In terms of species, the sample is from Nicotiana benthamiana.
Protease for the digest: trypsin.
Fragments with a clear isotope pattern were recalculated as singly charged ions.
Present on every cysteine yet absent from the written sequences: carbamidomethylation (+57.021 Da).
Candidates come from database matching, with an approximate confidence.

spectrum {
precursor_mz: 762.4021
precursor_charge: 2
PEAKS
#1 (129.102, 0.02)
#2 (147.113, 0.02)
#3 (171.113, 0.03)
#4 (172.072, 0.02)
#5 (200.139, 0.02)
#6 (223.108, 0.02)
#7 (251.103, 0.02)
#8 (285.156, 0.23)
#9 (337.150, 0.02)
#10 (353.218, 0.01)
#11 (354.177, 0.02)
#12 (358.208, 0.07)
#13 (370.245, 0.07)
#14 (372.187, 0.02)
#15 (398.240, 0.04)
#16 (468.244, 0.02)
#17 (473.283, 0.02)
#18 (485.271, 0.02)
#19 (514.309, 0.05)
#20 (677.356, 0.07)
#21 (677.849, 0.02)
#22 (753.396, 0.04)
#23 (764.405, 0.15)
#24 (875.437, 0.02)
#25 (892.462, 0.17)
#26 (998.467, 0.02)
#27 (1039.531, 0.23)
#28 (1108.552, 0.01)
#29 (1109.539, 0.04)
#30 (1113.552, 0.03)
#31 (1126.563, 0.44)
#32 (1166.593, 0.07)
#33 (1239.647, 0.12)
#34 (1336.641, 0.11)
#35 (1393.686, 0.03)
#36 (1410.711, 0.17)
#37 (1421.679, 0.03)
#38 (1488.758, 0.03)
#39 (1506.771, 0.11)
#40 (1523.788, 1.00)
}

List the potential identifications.
IGNLSFQSYRPNK
Match probability: 99%

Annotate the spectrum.
129.10  y1-H2O
147.11  y1
171.11  b2
172.07  int(GN)
223.11  int(SY-CO)
251.10  int(SY)
285.16  b3
358.21  y3
370.25  a4
372.19  int(GNLS)
398.24  b4
468.24  b5-NH3
485.27  b5
514.31  y4
753.40  p-H2O++
764.41  y6
875.44  y7-NH3
892.46  y7
1039.53  y8
1108.55  y9-H2O
1109.54  y9-NH3
1126.56  y9
1166.59  b10
1239.65  y10
1393.69  y12-NH3
1410.71  y12
1523.79  p

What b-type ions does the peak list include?
b2, b3, b4, b5 and b10.

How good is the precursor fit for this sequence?
Error in ppm: +0.3 (calculated m/z 762.4019).